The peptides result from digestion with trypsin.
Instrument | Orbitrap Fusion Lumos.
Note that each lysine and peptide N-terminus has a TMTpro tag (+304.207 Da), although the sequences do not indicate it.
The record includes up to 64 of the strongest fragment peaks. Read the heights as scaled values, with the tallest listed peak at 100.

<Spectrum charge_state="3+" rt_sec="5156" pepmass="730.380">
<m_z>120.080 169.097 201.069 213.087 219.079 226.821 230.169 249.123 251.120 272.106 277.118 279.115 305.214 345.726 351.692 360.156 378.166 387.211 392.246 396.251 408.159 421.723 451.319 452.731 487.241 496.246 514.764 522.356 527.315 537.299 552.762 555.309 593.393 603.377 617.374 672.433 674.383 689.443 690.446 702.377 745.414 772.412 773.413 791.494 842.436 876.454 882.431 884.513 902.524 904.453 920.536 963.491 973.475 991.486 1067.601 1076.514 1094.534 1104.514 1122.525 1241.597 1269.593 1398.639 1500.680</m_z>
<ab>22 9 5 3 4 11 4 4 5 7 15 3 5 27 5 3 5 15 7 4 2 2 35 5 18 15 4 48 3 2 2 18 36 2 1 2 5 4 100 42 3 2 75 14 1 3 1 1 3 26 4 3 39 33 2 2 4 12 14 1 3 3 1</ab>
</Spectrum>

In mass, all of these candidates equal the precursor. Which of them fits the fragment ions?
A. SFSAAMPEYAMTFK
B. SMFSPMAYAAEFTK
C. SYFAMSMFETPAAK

SYFAMSMFETPAAK (C). Matches among the b and y ions: 2 for A, 2 for B and 18 for C.

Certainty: 0.99
Annotation:
| m/z | ion |
|---|---|
| 120.080 | imm. F |
| 169.097 | PA internal |
| 201.069 | MS-H2O internal |
| 219.079 | MS internal |
| 249.123 | FE-CO internal |
| 251.120 | MF-CO internal |
| 277.118 | FE internal |
| 279.115 | MF internal |
| 305.214 | cleaved tag |
| 345.726 | y4 2+ |
| 360.156 | FET-H2O internal |
| 378.166 | FET internal |
| 392.246 | b1 |
| 396.251 | y5 2+ |
| 408.159 | MFE internal |
| 451.319 | y1 |
| 522.356 | y2 |
| 527.315 | a2 |
| 537.299 | b2-H2O |
| 555.309 | b2 |
| 593.393 | y3 |
| 672.433 | y4-H2O |
| 674.383 | a3 |
| 690.446 | y4 |
| 702.377 | b3 |
| 745.414 | a4 |
| 773.413 | b4 |
| 791.494 | y5 |
| 876.454 | a5 |
| 902.524 | y6-H2O |
| 904.453 | b5 |
| 920.536 | y6 |
| 963.491 | a6 |
| 973.475 | b6-H2O |
| 991.486 | b6 |
| 1067.601 | y7 |
| 1094.534 | a7 |
| 1104.514 | b7-H2O |
| 1122.525 | b7 |
| 1241.597 | a8 |
| 1269.593 | b8 |
| 1398.639 | b9 |